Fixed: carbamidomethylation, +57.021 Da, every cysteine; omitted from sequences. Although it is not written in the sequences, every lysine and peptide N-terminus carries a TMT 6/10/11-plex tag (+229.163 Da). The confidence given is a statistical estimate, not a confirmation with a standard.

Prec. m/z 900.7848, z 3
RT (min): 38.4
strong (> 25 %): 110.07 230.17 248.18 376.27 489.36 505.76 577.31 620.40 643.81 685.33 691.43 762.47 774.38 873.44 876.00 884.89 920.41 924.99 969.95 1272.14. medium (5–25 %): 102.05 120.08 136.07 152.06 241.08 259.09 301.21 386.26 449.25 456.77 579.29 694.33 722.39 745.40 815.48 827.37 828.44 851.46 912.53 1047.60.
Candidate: ATGEADVHFETHEDAVAAMLK (prob. 99%)
Modified residues: only the fixed ones
Calculated mass: 2699.3631 Da
Mass error: -11.3 ppm
Cleavages seen: 15 of 20
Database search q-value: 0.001
From protein: G-rich sequence factor 1 (GRSF1, Q12849)
Species: Homo sapiens
Residues the ladder does not order: T2-D6, H12-E13
Ion assignments:
- y1, 376.27
- y2, 489.36
- y3, 620.40
- y4, 691.43
- y5, 762.47
- y8, 1047.60
- b1, 301.21
- b6, 774.38
- b7, 873.44
- b8 2+, 505.76
- b9 2+, 579.29
- b10 2+, 643.81
- b11 2+, 694.33
- b14 2+, 884.89
- b15 2+, 920.41
- b16 2+, 969.95
- b11-H2O 2+, 685.33
- imm. E, 102.05
- imm. H, 110.07
- imm. F, 120.08
- intact tag, 230.17

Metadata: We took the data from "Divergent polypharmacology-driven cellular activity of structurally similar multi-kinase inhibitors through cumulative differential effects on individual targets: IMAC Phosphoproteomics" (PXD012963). The sample material stems from Homo sapiens. Recorded for this sample: strain: NCI-H1155; material: cells; health: lung cancer cell line; dose: 1 µM; time: 3 h; extract: IMAC phosphopeptide enrichment; tmt channels: DMSO vehicle, foretinib, cabozantinib (duplicates each). Proteins were proteolysed with trypsin. Spectrometer: Q Exactive.